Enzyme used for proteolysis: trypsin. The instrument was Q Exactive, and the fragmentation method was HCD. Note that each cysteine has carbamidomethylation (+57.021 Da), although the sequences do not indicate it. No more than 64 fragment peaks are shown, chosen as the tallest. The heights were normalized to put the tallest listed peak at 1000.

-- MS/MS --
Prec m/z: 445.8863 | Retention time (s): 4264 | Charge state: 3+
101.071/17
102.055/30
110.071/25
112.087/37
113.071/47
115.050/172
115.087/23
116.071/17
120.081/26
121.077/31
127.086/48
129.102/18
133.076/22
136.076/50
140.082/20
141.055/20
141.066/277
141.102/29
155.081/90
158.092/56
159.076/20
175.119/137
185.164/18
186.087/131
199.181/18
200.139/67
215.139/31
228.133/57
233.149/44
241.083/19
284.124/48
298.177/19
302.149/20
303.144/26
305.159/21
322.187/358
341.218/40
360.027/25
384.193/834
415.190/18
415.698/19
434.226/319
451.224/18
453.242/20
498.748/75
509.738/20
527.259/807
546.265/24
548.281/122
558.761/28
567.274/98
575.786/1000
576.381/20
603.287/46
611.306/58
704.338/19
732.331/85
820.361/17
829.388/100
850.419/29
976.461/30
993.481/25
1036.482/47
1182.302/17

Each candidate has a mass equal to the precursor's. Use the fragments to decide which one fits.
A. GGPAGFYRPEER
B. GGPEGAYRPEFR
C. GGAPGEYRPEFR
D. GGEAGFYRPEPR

Best fit: C

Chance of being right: 0.99
Labelled peaks: 575.79 is y9(2+); 384.19 is y9(3+); 527.26 is y8(2+); 322.19 is y2; 434.23 is y6(2+); 115.05 is b2; 175.12 is y1; 186.09 is b3; 548.28 is y4; 567.27 is y9-NH3(2+); 155.08 is internal-PG; 498.75 is y7(2+); 611.31 is y10(2+); 158.09 is a3; 136.08 is immonium Y; 127.09 is internal-PG-CO; 284.12 is internal-PGE; 1036.48 is y8-NH3; 603.29 is internal-PGEYR; 112.09 is immonium R-NH3; 102.06 is immonium E; 850.42 is y6-NH3; 120.08 is immonium F; 546.27 is internal-EYRP; 305.16 is y2-NH3